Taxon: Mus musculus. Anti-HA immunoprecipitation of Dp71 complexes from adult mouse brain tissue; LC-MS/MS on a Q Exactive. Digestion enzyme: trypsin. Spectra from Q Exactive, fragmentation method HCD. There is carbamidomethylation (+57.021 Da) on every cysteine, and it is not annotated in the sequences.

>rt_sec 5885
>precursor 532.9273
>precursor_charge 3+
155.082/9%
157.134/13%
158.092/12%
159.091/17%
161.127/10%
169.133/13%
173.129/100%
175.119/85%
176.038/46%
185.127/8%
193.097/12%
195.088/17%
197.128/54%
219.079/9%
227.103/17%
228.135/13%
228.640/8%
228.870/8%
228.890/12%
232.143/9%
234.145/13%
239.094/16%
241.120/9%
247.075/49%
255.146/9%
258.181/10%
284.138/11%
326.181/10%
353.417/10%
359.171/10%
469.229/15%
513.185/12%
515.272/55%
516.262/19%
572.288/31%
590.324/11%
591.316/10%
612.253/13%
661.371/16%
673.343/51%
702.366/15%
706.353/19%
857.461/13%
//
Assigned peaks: {"y1-NH3": 158.092, "W immonium": 159.091, "y1": 175.119, "b2": 195.088, "y2": 232.143, "b5": 513.185, "y4": 515.272, "y5": 572.288, "b6": 612.253, "y6": 673.343, "y8": 857.461}
Proposed peptide: GHGTCVQALTGPWGR, confident
Mods: only the fixed ones
Molecular formula: C68H105N23O20S
Monoisotopic mass: 1595.7627 Da
Bonds covered: 9 of 14
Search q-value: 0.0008